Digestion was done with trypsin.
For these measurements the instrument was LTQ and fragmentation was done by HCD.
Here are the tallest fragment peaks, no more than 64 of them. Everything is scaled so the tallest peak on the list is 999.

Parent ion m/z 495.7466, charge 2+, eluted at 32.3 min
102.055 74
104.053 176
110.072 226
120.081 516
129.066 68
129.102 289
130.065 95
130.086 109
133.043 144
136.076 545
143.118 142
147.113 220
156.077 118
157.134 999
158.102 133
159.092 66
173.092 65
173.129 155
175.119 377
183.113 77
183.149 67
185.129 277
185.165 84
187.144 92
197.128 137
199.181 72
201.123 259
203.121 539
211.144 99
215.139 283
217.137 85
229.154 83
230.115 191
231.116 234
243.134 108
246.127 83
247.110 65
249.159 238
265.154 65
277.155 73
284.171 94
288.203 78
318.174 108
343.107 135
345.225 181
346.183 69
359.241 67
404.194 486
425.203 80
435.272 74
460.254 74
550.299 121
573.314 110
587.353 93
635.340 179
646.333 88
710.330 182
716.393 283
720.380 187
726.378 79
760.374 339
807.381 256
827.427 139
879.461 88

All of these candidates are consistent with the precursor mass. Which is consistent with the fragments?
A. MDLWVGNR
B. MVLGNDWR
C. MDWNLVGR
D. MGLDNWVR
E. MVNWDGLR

The answer is E. Matched b and y ions per candidate: 2 for A, 3 for B, 1 for C, 1 for D and 7 for E.

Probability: 0.99
Fragment assignments: y1 (175.12), y2 (288.20), y3 (345.23), y4 (460.25), y5 (646.33), y6 (760.37), b2 (231.12), a2 (203.12), imm M (104.05), imm W (159.09)